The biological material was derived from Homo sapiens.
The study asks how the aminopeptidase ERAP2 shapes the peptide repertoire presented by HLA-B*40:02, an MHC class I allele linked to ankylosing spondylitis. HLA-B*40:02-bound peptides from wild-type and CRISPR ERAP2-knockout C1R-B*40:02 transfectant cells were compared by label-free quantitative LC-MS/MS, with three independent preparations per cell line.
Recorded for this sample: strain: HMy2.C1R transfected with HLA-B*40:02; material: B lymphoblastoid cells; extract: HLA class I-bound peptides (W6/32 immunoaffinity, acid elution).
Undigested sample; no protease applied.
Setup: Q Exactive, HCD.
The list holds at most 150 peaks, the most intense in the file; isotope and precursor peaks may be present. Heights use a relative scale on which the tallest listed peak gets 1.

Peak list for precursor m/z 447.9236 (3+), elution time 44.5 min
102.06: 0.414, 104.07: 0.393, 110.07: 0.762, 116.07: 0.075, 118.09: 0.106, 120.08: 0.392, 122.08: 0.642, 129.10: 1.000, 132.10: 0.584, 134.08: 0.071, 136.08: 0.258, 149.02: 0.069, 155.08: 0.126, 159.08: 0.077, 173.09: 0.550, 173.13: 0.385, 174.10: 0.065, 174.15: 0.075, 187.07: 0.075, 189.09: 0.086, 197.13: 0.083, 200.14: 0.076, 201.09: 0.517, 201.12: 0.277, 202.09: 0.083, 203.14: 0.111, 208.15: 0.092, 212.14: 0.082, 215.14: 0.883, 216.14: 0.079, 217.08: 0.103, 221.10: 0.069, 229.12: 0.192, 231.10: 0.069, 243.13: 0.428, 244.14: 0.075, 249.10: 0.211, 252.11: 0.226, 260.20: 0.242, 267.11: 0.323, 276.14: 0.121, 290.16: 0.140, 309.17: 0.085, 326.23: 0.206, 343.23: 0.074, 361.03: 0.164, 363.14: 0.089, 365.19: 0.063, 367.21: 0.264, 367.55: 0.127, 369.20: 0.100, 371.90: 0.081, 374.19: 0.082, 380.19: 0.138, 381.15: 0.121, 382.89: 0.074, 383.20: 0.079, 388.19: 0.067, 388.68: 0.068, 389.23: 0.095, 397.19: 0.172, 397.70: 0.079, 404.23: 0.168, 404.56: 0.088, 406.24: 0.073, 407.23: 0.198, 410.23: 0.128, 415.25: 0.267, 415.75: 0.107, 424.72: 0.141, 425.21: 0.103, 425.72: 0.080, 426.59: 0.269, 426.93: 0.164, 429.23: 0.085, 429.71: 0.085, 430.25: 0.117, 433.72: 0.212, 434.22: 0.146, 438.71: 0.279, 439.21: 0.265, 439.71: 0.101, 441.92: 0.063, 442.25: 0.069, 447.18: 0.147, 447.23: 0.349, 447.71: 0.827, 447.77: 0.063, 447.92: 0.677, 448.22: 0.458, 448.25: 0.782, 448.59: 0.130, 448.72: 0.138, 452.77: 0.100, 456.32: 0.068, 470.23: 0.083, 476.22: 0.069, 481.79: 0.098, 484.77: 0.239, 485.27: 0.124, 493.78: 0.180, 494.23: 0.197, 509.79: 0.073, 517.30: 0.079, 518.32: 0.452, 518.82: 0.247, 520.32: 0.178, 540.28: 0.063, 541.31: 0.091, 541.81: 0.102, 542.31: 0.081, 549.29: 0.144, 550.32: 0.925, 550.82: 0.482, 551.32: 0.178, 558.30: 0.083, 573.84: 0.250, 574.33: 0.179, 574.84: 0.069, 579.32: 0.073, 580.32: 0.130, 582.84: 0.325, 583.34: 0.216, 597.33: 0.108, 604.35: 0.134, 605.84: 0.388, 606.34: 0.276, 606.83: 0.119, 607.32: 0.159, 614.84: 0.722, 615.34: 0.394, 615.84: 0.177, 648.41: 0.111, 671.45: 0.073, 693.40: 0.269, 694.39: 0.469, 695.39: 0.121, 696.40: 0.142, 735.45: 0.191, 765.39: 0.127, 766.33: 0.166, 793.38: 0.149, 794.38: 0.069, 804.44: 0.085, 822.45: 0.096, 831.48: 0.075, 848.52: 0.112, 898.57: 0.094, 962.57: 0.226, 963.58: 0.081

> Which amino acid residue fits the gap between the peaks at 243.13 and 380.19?
A gap of 137.06 fits histidine (H), residue mass 137.06.

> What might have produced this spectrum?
{"IEHNLSKIM[Oxidation]KL": "99%"}

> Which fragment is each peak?
immonium E 102.06 | immonium H 110.07 | y1+ 132.10 | a2+ 215.14 | a2+ iso1 216.14 | b2+ 243.13 | b2+ iso1 244.14 | y2+ 260.20 | y3-CH4SO+ 343.23 | int. EHN-H2O 363.14 | int. HNL 365.19 | y9+++ 367.21 | y9+++ iso1 367.55 | b3+ 380.19 | int. EHN 381.15 | y3+ 407.23 | y10+++ 410.23 | parent-CH4SO+++ 426.59 | parent-CH4SO+++ iso1 426.93 | parent-H2O+++ 441.92 | parent-NH3+++ 442.25 | parent+++ 447.92 | parent+++ iso1 448.25 | parent+++ iso2 448.59 | b4-H2O+ 476.22 | y8++ 481.79 | b4+ 494.23 | y9-CH4SO++ 518.32 | y9-CH4SO++ iso1 518.82 | y4+ 520.32 | y9-H2O++ 541.31 | y9-NH3++ 541.81 | y9-NH3++ iso1 542.31 | y9++ 550.32 | y9++ iso1 550.82 | y9++ iso2 551.32 | y10-CH4SO++ 582.84 | y10-CH4SO++ iso1 583.34 | b10-NH3++ 597.33 | b10++ 605.84 | b10++ iso1 606.34 | b10++ iso2 606.83 | b5+ 607.32 | y10++ 614.84 | y10++ iso1 615.34 | y10++ iso2 615.84 | y5+ 648.41 | y6-CH4SO+ 671.45 | y6+ 735.45 | b7-H2O+ 804.44 | b7+ 822.45 | y7+ 848.52 | y8-CH4SO+ 898.57 | y8+ 962.57 | y8+ iso1 963.58